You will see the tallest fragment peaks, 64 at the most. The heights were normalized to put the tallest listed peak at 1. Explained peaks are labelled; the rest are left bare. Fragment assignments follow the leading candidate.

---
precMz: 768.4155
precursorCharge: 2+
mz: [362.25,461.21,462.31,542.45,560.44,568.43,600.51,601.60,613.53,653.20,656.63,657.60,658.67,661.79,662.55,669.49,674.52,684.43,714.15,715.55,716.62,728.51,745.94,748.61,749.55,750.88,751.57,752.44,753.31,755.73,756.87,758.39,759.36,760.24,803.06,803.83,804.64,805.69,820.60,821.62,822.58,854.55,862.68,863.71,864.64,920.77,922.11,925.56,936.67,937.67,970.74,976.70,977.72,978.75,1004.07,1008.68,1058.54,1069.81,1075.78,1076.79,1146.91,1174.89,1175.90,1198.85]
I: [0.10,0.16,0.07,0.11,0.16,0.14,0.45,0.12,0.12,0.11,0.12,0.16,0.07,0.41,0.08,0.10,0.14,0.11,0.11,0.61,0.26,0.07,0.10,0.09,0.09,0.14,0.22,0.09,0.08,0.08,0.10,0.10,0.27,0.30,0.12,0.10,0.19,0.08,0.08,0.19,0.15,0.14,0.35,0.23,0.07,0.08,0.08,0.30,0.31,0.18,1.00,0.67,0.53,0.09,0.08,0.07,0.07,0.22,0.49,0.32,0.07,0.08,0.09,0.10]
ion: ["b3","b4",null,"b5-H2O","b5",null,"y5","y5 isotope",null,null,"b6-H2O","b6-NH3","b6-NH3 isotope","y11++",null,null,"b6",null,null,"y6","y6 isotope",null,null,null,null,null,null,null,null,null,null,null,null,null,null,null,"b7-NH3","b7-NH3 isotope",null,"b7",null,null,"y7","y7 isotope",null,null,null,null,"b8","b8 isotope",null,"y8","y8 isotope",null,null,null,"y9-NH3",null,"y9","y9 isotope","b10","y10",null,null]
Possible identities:
* TLFVVNFDPINTR 99%
Modified residues: none
Chemical formula: C71H110N18O20
Calculated mass: 1534.8144 Da
Precursor mass error: +1.3 ppm
Intensity explained: 55%
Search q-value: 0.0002
Residues the ladder does not order: T1-L2, P9-I10, N11-R13

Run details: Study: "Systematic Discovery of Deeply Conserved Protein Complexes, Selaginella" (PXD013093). Organism: Selaginella moellendorffii. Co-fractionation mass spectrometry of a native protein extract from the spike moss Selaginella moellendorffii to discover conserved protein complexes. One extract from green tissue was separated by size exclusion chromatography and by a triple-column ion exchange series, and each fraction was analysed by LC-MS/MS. Sample conditions: run type: fraction series; material: green tissue; extract: native protein extract, size exclusion chromatography; fraction: SEC fraction 04. Enzymatic digestion was performed using trypsin. MS instrument: Orbitrap Fusion Lumos. Fragment m/z values are accurate only to about 0.5.